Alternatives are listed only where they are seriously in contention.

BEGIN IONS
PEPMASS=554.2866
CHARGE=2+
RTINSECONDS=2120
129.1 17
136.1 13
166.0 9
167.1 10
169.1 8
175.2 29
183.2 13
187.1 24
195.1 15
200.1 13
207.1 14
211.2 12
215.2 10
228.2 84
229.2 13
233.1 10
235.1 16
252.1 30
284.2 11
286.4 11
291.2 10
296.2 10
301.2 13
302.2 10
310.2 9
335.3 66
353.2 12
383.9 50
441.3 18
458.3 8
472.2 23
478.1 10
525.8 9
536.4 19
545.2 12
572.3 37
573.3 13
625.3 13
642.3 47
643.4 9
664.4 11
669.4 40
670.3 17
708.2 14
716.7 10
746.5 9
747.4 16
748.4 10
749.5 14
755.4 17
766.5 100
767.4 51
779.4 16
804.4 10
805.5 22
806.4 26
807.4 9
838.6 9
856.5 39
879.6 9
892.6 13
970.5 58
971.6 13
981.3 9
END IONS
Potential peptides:
#1 HNTLPSPWR (0.99)
Modified residues: none
Chemical formula: C50H74N16O13
Precursor error: -3.1 ppm
Bond coverage: 7 of 8
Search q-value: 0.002
Protein's organism: Homo sapiens
Order not shown by the fragments: P5-S6
Assigned peaks: 175.2 is y1, 235.1 is b2-NH3, 252.1 is b2, 353.2 is b3, 441.3 is y3-NH3, 458.3 is y3, 625.3 is y5-NH3, 642.3 is y5, 643.4 is y5 13C, 747.4 is b7, 748.4 is b7 13C, 755.4 is y6, 856.5 is y7, 970.5 is y8, 971.6 is y8 13C

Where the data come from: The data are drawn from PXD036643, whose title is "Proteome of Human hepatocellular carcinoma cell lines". Source organism: Homo sapiens. The sample: run type: fraction series; strain: HCCLM3; material: cultured cells; health: hepatocellular carcinoma; medium: DMEM with 10% fetal bovine serum; extract: whole-cell lysate tryptic peptides, high-pH reversed-phase fractionated; fraction: 5. Proteins were proteolysed with trypsin. MS2 spectra: HCD, acquired on Q Exactive HF. Low-resolution MS/MS; allow 0.5 m/z on fragment masses.